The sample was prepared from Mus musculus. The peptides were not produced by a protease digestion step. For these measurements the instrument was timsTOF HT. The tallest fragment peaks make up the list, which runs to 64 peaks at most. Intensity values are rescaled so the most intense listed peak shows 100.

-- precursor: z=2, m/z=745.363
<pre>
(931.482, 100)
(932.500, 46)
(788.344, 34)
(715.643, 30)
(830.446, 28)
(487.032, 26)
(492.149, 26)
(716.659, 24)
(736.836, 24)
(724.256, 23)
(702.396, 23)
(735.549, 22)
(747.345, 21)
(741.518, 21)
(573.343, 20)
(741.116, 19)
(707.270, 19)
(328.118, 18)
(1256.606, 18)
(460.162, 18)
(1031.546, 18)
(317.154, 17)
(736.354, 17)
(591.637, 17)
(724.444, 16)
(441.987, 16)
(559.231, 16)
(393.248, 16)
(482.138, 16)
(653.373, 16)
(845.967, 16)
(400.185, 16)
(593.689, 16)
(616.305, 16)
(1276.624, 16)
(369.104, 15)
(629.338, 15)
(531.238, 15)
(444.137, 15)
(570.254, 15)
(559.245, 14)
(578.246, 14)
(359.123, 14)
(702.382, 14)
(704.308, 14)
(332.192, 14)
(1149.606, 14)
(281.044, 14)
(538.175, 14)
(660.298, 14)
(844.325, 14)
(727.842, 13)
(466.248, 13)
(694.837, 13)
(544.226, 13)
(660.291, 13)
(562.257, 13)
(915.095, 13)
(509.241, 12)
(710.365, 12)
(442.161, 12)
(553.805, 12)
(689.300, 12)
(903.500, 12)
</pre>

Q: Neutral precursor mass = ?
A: Applying (m/z − 1.00728) × 2 yields 1488.711 Da.

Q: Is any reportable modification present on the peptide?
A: No, none to report.

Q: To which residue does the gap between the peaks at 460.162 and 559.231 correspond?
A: The residue mass of valine (V) is 99.068, which matches the gap of 99.069.

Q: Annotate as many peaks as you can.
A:
b3-NH3	328.118
y4	332.192
int(NED)	359.123
b4-H2O	442.161
b4	460.162
y9²⁺	466.248
a5	531.238
b5	559.231
y6	573.343
b6	660.291
y13²⁺	694.837
y7	702.382
precursor-H2O²⁺	736.354
precursor-NH3²⁺	736.836
b7	788.344
y8	830.446
y9	931.482
y12-H2O	1256.606

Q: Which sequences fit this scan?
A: {"TNEDVTQEQLGGAK": "almost certain"}

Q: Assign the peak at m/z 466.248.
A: The peak at m/z 466.248 is y9²⁺: the last 9 residues (TQEQLGGAK), charge 2+.

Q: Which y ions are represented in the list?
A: y4, y6, y7, y8, y9 and y13.